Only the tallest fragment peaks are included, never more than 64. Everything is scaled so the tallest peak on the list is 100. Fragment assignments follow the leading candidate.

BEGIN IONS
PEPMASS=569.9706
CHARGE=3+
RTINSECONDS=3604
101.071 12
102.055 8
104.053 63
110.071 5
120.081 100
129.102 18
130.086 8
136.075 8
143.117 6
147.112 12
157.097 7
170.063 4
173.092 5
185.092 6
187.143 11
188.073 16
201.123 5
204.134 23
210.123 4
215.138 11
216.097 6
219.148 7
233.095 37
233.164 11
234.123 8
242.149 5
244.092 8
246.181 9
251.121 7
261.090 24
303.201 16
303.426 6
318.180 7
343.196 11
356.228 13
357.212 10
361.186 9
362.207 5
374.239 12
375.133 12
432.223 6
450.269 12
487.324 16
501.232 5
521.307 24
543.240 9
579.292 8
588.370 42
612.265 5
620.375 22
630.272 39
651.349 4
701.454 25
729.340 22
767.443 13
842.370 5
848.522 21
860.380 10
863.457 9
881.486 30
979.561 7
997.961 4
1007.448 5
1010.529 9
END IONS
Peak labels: 101.071 = imm Q; 102.055 = imm E; 104.053 = imm M; 120.081 = imm F; 129.102 = y1-H2O; 130.086 = y1-NH3; 147.112 = y1; 157.097 = a2; 185.092 = b2; 187.143 = int(LT-CO); 215.138 = int(LT); 216.097 = int(SQ); 242.149 = int(IQ); 246.181 = y2; 343.196 = int(TIQ); 356.228 = y3-H2O; 357.212 = y3-NH3; 362.207 = int(FLT); 374.239 = y3; 487.324 = y4; 501.232 = b5; 543.240 = int(PTSQE); 588.370 = y5; 612.265 = b6-H2O; 630.272 = b6; 701.454 = y6; 729.340 = b7; 842.370 = b8-H2O; 848.522 = y7; 860.380 = b8; 979.561 = y8; 1007.448 = b9
Peptide call: SPTSQEVMFLTIQVK
Confidence: 99%
Not ruled out: -
Modified residues: none
Elemental formula: C76H126N18O24S
Error: -0.8 ppm
Backbone bonds with an ion: 11 of 14
Protein's organism: Bos taurus
Order not fixed by the main ion series: S1-P2, T3-Q5

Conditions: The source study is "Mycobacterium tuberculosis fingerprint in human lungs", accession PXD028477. The study's record names Homo sapiens and Mycobacterium tuberculosis H37Rv. Digestion protease: trypsin. Instrument: Q Exactive HF-X.